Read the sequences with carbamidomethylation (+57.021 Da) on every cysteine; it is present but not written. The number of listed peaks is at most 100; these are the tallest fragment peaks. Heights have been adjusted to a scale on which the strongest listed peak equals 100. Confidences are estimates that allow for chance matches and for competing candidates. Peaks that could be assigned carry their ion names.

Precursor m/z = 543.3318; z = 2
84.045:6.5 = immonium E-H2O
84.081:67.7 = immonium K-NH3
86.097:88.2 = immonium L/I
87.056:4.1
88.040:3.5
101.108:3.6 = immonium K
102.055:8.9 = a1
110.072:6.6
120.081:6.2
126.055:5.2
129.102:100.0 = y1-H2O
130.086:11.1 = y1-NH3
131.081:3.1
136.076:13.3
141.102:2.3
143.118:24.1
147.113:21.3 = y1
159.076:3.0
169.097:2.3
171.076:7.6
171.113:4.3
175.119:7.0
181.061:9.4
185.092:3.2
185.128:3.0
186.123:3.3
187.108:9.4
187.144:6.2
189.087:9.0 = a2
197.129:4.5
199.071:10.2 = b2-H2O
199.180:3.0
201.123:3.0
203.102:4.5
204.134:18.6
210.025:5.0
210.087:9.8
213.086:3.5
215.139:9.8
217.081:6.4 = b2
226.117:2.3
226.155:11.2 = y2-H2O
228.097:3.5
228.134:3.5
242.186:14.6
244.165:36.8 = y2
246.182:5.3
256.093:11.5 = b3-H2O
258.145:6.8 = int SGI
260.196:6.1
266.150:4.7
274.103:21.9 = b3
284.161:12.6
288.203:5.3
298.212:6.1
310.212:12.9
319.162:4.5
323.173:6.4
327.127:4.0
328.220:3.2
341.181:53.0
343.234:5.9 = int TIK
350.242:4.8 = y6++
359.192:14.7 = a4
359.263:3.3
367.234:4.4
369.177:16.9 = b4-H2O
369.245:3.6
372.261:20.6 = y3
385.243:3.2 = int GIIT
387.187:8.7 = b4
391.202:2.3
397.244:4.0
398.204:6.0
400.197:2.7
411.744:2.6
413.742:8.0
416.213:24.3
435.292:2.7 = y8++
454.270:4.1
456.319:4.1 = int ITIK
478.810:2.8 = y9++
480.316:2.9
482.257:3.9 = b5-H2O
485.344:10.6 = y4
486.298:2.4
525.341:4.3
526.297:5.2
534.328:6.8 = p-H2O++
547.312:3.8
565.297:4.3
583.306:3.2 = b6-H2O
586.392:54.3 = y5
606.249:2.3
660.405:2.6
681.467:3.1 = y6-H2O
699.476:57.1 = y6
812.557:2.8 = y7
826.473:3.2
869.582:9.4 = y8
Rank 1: ESGIITIKPK (confidence 99%)
Molecular formula: C49H88N12O15 | Calculated mass: 1084.6492 Da | Intensity explained: 60% | Bond coverage: 9 of 9 | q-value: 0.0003 | Taxon: Segatella baroniae | Stretches of unproven order: none

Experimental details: Sampled organism(s): Segatella baroniae B14. Experimental condition: strain: B14; material: cells; medium: M2-B. Proteins were digested with trypsin. Fragmentation by HCD; spectra measured on Q Exactive HF.